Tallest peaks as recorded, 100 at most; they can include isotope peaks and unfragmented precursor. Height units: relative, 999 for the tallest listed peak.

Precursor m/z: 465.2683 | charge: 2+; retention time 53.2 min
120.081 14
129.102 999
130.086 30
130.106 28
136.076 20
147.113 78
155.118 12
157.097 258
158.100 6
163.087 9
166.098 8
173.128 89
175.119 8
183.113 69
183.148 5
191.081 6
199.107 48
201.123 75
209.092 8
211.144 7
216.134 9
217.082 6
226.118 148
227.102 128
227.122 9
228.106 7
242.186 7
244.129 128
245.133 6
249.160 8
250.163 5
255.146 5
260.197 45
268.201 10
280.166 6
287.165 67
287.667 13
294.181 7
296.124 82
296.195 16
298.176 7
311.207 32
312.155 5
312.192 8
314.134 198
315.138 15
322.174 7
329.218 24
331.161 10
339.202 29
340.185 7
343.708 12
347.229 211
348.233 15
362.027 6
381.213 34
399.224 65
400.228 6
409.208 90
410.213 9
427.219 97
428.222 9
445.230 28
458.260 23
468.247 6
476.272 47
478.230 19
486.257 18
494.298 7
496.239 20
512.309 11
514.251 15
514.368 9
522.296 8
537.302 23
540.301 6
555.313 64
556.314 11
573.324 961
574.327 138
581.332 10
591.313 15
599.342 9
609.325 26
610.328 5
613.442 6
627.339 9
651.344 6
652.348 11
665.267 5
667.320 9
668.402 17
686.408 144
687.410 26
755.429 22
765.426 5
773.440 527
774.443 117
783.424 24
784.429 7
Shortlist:
  [Carbamyl]-ISLPESLK, 85%
Elemental formula: C41H72N10O14 | Monoisotopic mass: 928.5229 Da | Precursor error: -1.0 ppm | Share of listed intensity explained: 88% | Bond coverage: 7 of 7 | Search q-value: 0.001 | Stretches of unproven order: none
Assignments:
a1: 129.102
y1-NH3: 130.086
a1 isotope: 130.106
y1: 147.113
b1: 157.097
b1 isotope: 158.100
internal SL-CO: 173.128
internal SL-H2O: 183.113
internal LP-CO: 183.148
internal PE-CO: 199.107
internal SL: 201.123
internal PE-H2O: 209.092
internal LP: 211.144
a2: 216.134
internal ES: 217.082
b2-H2O: 226.118
internal PE: 227.102
b2-H2O isotope: 227.122
internal PE isotope: 228.106
y2-H2O: 242.186
b2: 244.129
b2 isotope: 245.133
y2: 260.197
internal SLP-H2O: 280.166
y5 2+: 287.165
y5 2+ isotope: 287.667
internal PES-H2O: 296.124
internal SLP: 298.176
internal PES: 314.134
internal PES isotope: 315.138
internal LPE-H2O: 322.174
a3: 329.218
b3-H2O: 339.202
internal LPE: 340.185
y6 2+: 343.708
y3: 347.229
y3 isotope: 348.233
internal SLPE: 427.219
internal SLPE isotope: 428.222
y4-H2O: 458.260
y4: 476.272
y5-H2O: 555.313
y5-H2O isotope: 556.314
y5: 573.324
y5 isotope: 574.327
y6-H2O: 668.402
y6: 686.408
y6 isotope: 687.410
y7-H2O: 755.429
y7: 773.440
y7 isotope: 774.443
b7: 783.424
b7 isotope: 784.429

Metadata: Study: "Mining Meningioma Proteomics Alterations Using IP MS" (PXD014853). Taxonomy: Homo sapiens. Conditions of this sample: material: brain tumor tissue lysate; treatment: immunoprecipitation with anti-ANXA2 antibody; extract: ANXA2 immunoprecipitate, SDS-PAGE separated. Digest: trypsin. The fragmentation method was HCD, and the measurements were made on Q Exactive.